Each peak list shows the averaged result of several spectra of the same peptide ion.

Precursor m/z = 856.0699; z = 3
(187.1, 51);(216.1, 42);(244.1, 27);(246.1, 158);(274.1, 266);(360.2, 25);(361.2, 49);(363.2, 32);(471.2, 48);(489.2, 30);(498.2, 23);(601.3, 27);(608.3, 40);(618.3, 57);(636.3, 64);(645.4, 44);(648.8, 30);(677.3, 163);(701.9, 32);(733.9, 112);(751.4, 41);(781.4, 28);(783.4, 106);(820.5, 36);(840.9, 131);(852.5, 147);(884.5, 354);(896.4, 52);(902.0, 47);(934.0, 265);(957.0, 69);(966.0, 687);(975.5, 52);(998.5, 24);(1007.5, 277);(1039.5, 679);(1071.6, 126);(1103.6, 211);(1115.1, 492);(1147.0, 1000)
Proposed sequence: SWSQFYSDVLGRPTTLTEM[+15.9949]M[+15.9949]GK [99%]
Mods: oxidation on M19 and oxidation on M20
Chemical formula: C112H172N28O37S2
Calculated mass: 2565.1880 Da
Backbone bonds with an ion: 11 of 21
Organism: Rattus norvegicus
Fragment matches: 1147.0: y20++, 966.0: y17++, 1039.5: y18++, 884.5: y16++, 274.1: b2, 1103.6: y19++, 677.3: y12++, 246.1: a2, 840.9: y15++, 733.9: y13++, 783.4: y14++, 957.0: y17-H2O++, 636.3: b5, 618.3: b5-H2O, 187.1: y2-NH3, 361.2: b3, 471.2: b4-H2O, 608.3: a5, 489.2: b4, 648.8: y11++, 781.4: b6-H2O, 498.2: y4

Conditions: The sample was prepared from Rattus norvegicus. Ion dissociation was performed by CID. Fragment m/z values are accurate only to about 0.5.